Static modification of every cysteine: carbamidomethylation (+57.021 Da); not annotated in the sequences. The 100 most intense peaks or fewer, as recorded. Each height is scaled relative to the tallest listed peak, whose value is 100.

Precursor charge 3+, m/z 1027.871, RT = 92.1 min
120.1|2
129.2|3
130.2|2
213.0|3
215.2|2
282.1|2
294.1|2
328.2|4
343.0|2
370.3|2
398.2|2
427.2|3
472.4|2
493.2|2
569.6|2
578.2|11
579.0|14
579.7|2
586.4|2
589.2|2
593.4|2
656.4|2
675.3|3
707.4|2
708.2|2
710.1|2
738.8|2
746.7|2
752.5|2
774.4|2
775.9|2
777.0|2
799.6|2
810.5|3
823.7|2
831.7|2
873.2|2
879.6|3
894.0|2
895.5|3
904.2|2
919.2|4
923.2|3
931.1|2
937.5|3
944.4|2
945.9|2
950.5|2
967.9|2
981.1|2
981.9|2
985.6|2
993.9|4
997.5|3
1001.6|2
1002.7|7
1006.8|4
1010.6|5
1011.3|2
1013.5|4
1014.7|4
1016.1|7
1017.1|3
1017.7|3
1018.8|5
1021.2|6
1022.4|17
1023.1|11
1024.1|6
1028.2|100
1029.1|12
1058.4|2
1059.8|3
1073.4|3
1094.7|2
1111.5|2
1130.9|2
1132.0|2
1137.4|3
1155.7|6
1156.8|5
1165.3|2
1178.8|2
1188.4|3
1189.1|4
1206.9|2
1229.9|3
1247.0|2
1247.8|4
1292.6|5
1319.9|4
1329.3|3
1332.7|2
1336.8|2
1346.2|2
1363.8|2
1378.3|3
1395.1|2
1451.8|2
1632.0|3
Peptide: [Carbamyl]-NGIVYTLDRTDGALVSANKLDDTVNVFK
Assignment confidence: 0.90
Molecular formula: C134H217N37O46
Share of listed intensity explained: 12%
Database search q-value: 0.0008
Order not shown by the fragments: N1-G2, T6-G12, A13-L14, V15-S16, N18-L20, T23-V26, F27-K28
Peaks accounted for:
  120.1 Imm-F
  215.2 b2
  294.1 y2
  328.2 b3
  427.2 b4
  579.0 y16^3+
  707.4 y6
  775.9 y14^2+
  895.5 b17^2+
  937.5 y8
  1188.4 b22^2+
  1247.0 y23^2+
  1292.6 y11
  1363.8 y12
  1395.1 b26^2+

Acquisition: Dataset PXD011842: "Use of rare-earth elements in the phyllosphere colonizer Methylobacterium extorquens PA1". Species sampled: Methylorubrum extorquens PA1. The sample: strain: PA1; material: bacterial cells; setting: in planta (Arabidopsis thaliana phyllosphere). The proteins underwent trypsin digestion. For these measurements the instrument was Orbitrap Fusion and fragmentation was done by HCD. Low-resolution MS/MS; allow 0.5 m/z on fragment masses.